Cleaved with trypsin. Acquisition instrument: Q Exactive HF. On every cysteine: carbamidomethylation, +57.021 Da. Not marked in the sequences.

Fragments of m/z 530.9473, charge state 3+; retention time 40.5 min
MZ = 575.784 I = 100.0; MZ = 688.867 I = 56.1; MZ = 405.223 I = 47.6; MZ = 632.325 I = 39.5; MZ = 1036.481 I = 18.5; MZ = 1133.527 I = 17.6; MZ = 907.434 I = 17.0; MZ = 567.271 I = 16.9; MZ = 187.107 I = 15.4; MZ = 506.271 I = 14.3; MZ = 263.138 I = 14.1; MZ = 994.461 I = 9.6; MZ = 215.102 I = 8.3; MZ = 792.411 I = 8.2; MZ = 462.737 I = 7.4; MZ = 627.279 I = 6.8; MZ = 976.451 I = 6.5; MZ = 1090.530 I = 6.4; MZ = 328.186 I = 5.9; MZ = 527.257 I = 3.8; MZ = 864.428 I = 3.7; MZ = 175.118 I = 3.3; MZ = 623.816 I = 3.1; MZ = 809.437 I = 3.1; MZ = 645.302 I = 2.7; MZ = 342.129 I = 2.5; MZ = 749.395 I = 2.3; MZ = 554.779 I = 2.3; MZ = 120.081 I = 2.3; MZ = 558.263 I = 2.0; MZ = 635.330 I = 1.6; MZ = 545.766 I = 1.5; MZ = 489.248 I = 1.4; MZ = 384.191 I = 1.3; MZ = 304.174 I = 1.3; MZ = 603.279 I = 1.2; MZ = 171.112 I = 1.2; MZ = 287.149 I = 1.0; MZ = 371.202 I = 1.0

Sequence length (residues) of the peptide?
Residue count: 13.

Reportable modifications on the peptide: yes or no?
No.

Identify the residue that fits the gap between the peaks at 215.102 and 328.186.
Observed 113.084, residue mass 113.084, matched to leucine or isoleucine (L/I).

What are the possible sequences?
DVLLPEDFRPSFR (firm, 99%)

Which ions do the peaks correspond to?
ion	m/z
y1	175.118
y4	506.271
y6	809.437
y6²⁺	405.223
y7²⁺	462.737
y8²⁺	527.257
y9²⁺	575.784
y10²⁺	632.325
y11²⁺	688.867
b2	215.102
b3	328.186
b11²⁺	635.330
y2-H2O	304.174
y4-NH3	489.248
y6-NH3	792.411
y7-NH3	907.434
y8-NH3	1036.481
y9-NH3	1133.527
y9-NH3²⁺	567.271
y10-NH3²⁺	623.816
a2	187.107
internal PED	342.129
internal PEDFR	645.302
immonium F	120.081

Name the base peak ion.
The identity of the m/z 575.784 peak is y9²⁺: the last 9 residues (PEDFRPSFR), charge 2+.

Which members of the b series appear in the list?
b2, b3 and b11.